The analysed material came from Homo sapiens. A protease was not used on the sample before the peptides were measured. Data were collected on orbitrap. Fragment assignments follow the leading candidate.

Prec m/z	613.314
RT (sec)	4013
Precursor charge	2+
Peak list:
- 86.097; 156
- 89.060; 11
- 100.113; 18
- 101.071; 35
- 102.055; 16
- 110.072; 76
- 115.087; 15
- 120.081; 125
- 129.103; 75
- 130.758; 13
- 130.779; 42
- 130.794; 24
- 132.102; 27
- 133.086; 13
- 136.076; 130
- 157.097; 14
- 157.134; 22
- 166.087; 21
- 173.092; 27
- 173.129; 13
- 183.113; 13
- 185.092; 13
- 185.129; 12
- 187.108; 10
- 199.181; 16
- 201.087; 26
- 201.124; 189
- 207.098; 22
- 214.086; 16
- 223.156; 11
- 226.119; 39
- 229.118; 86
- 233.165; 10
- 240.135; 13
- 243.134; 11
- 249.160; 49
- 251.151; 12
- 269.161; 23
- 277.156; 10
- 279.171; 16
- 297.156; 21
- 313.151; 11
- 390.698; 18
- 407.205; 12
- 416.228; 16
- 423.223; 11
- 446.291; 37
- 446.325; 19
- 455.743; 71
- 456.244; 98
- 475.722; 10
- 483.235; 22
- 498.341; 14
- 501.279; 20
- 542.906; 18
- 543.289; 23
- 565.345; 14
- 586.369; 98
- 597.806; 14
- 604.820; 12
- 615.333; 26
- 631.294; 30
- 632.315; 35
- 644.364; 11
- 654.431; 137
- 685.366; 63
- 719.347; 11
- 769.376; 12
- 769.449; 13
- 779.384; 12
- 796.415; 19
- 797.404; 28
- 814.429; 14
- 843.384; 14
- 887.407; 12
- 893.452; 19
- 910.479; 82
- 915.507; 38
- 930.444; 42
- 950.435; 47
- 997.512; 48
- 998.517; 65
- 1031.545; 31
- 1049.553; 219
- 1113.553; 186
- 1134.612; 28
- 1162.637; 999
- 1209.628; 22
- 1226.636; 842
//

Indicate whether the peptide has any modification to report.
None.

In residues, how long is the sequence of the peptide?
11 residues in total.

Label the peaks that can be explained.
132.102 is y1 +L | 279.171 is y2 +F | 416.228 is y3 +H | 685.366 is y6 +APT | 910.479 is y8 +PQ | 455.743 is y8 2+ | 997.512 is y9 +S | 229.118 is b2 +DI | 893.452 is y8-NH3 | 201.124 is a2 | 86.097 is immonium L/I | 101.071 is immonium Q | 110.072 is immonium H | 120.081 is immonium F

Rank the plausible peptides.
DISPQAPTHFL 0.99